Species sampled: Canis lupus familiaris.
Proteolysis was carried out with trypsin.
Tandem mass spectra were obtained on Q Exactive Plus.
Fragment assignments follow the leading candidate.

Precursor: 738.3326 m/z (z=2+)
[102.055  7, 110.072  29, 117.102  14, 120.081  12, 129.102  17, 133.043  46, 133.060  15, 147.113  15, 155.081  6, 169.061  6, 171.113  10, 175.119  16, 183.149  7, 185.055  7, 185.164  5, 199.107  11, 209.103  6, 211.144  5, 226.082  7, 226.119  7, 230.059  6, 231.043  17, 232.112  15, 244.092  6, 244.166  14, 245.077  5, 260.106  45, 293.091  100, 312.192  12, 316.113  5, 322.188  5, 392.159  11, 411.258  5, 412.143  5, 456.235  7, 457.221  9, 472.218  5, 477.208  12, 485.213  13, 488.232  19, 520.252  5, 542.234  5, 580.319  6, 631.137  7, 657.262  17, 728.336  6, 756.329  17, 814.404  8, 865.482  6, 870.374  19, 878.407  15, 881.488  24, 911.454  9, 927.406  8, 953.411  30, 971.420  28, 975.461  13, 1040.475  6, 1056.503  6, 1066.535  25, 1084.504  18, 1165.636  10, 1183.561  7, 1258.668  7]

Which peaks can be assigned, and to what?
133.06 = y1 +N; 293.09 = y2 +C[Carbamidomethyl]; 392.16 = y3 +V; 485.21 = b4; 542.23 = b5 +G; 657.26 = b6 +D; 756.33 = b7 +V; 870.37 = b8 +N; 971.42 = b9 +T; 1084.50 = b10 +I; 1183.56 = b11 +V; 953.41 = b9-H2O; 477.21 = b9-H2O²⁺; 457.22 = a4; 728.34 = a7; 1056.50 = a10; 102.06 = immonium E; 110.07 = immonium H; 120.08 = immonium F; 133.04 = immonium C(cam)

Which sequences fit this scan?
FEAHGDVNTIVC[Carbamidomethyl]N
Match probability: 99%

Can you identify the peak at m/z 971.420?
What appears at m/z 971.420 is b9, namely the first 9 residues (FEAHGDVNT), charge 1+.

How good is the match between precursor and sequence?
Expected m/z 738.3328; deviation -0.3 ppm.

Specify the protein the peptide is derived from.
Galectin (LGALS1, A0A8P0SV03), residues 111 to 123 (shared; other genes: 3).

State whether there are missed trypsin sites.
None.